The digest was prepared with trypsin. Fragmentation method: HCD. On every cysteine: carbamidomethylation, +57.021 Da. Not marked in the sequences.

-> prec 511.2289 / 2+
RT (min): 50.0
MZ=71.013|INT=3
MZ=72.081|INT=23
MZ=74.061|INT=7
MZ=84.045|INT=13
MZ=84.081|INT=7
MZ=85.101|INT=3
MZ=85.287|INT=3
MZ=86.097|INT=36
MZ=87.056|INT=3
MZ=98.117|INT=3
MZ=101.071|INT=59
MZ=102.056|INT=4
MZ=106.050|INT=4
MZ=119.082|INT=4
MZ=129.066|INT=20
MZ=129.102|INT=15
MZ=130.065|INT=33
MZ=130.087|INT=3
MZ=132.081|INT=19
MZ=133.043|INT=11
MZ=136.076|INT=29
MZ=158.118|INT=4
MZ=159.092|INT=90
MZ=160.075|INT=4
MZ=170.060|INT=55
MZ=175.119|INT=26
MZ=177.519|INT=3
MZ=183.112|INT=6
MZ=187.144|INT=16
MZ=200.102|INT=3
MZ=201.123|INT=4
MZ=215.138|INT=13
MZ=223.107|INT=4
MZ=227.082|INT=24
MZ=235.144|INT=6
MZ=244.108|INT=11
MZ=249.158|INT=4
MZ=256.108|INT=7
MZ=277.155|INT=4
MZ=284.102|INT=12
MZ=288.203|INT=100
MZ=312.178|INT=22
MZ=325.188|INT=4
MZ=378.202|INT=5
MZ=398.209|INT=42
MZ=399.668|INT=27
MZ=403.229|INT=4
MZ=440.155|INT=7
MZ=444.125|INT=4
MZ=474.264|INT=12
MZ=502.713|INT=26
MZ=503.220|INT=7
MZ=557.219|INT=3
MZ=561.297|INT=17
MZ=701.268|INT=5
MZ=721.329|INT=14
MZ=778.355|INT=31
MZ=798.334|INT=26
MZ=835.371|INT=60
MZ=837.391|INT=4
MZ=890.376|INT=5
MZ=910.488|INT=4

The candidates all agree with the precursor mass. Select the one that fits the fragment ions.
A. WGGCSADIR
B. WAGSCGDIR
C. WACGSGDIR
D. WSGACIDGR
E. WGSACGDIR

WGGCSADIR, listed as A. The number of matched b and y ions is 9 for A, 4 for B, 4 for C, 2 for D and 6 for E.

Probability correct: 0.99
Annotated peaks: {"86.097": "imm L/I", "133.043": "imm C(cam)", "159.092": "imm W", "175.119": "y1", "244.108": "b2", "288.203": "y2", "403.229": "y3", "474.264": "y4", "502.713": "precursor-NH3++", "561.297": "y5", "721.329": "y6", "778.355": "y7", "835.371": "y8"}